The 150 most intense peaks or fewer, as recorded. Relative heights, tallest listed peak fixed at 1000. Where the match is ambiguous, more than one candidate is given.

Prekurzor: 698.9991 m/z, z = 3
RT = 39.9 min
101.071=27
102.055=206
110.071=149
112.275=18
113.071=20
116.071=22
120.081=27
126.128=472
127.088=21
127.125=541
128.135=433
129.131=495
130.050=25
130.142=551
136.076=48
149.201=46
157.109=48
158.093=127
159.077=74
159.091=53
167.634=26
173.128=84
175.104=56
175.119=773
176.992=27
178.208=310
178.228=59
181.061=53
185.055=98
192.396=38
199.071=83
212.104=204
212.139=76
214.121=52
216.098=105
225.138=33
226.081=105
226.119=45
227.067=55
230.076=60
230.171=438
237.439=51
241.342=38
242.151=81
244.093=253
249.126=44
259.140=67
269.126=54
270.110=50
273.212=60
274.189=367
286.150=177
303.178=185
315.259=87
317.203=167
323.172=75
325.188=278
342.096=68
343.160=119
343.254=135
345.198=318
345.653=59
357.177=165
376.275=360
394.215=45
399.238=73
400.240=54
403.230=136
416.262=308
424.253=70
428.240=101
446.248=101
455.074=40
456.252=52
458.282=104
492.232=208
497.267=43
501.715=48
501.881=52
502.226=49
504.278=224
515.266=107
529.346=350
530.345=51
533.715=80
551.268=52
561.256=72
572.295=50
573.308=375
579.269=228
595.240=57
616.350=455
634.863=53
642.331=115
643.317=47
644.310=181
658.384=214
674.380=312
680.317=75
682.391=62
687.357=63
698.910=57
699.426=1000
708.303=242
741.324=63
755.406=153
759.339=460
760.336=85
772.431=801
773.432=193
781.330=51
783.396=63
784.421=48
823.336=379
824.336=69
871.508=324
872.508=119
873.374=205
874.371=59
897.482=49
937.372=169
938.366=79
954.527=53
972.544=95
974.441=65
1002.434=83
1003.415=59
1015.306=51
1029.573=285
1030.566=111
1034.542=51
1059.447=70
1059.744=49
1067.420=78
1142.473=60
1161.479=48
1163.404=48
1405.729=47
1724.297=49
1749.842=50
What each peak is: 772.431: y6; 175.119: y1; 130.142: tag reporter; 127.125: tag reporter; 129.131: tag reporter; 126.128: tag reporter; 759.339: b5-CH4SO; 230.171: whole tag; 128.135: tag reporter; 823.336: b5; 529.346: y4; 871.508: y7; 345.198: b1; 416.262: y3; 1029.573: y9; 708.303: b4; 579.269: b3; 658.384: y5; 492.232: b2; 102.055: imm. E; 873.374: b6-CH4SO; 773.432: y6 isotope; 303.178: y2; 644.310: b4-CH4SO; 286.150: y2-NH3; 937.372: b6; 317.203: a1; 357.177: internal NEL; 755.406: y6-NH3; 158.093: y1-NH3; 343.160: internal VNE; 872.508: y7 isotope; 515.266: b3-CH4SO; 972.544: y8; 760.336: b5-CH4SO isotope; 680.317: a4; 399.238: y3-NH3; 561.256: b3-H2O; 1059.447: b8-CH4SO; 824.336: b5 isotope; 874.371: b6-CH4SO isotope; 954.527: y8-H2O; 551.268: a3; 530.345: y4 isotope; 157.109: y1-H2O; 101.071: imm. Q
Assignment: [+229.1629]-DM[+15.9949]SEDNEGTVNELLQR
Certainty: 99%
Not ruled out: none found
Formula: C81[13C]4H140N23[15N]O35S
Calculated mass: 2093.9738 Da
Precursor mass error: +0.8 ppm
Share of listed intensity explained: 54%
Protein match: Dystrophin (Dmd, P11531)
Protein positions: 1817-1832
Precursor neutral mass: 2093.975 Da
Residues the ladder does not order: none

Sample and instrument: The sample material stems from Mus musculus. Sample details: run type: fraction series; material: tibialis anterior muscle. Enzyme: trypsin. Measured on LTQ Orbitrap Elite (HCD).